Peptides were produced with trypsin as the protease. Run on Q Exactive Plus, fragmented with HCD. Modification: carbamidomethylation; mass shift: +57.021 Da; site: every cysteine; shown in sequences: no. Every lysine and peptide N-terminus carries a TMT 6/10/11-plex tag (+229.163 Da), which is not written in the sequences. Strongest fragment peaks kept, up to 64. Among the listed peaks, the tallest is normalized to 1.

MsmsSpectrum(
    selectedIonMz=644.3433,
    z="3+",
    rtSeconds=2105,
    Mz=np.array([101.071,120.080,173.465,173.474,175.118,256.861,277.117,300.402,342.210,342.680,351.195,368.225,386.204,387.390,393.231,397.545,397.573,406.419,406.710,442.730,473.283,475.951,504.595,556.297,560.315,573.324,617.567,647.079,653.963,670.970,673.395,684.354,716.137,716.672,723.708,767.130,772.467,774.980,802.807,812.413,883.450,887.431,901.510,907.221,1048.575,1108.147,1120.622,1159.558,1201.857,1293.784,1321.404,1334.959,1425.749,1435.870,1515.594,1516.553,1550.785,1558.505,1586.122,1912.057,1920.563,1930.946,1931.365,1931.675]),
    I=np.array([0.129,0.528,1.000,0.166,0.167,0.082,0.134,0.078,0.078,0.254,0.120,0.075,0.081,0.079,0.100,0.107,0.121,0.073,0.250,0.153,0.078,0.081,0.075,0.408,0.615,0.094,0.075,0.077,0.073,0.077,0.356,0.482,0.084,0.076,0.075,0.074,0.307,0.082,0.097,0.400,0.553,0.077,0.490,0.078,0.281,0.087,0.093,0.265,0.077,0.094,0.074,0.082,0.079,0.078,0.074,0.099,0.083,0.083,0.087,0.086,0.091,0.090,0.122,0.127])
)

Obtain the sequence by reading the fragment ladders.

The precursor m/z of 644.3433 at charge 3+ translates to a neutral mass of 1930.008 Da.

Reading from the C-terminal end, the y series starts at water plus a proton (19.018):
y1 175.118: +156.100 = R
y? 473.283: +298.165 = residues left unassigned
y? 560.315: +87.032 = S
y? 673.395: +113.080 = L/I
y? 772.467: +99.072 = V
y? 901.510: +129.043 = E
y? 1048.575: +147.065 = F
The gap from the last y ion to the whole peptide (MH+) is 882.44, which corresponds to residues left unassigned

b ions in order from the N-terminus, measured from a proton (1.007):
b1 393.231: +392.224 = Y with the terminal +229.16
b2 556.297: +163.066 = Y
b3 684.354: +128.057 = Q
b4 812.413: +128.059 = Q
b5 883.450: +71.037 = A
b7 1159.558: +276.108 = tentatively E + F, order unknown

Putting the steps together: YYQQAFEVLS(298.165 Da)R. This is not a full sequence. L stands for leucine or isoleucine, which have the same mass.

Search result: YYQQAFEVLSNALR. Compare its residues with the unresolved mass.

298.165 = NAL (calculated 298.164)
Peptide mass: 1930.015 Da (calculated).

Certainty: 0.99
Marked peaks: 101.071 immonium Q; 120.080 immonium F; 175.118 y1; 277.117 internal-FE; 342.210 y3-NH3; 386.204 internal-LSNA; 393.231 b1; 473.283 y4; 556.297 b2; 560.315 y5; 673.395 y6; 684.354 b3; 772.467 y7; 812.413 b4; 883.450 b5; 901.510 y8; 1048.575 y9; 1159.558 b7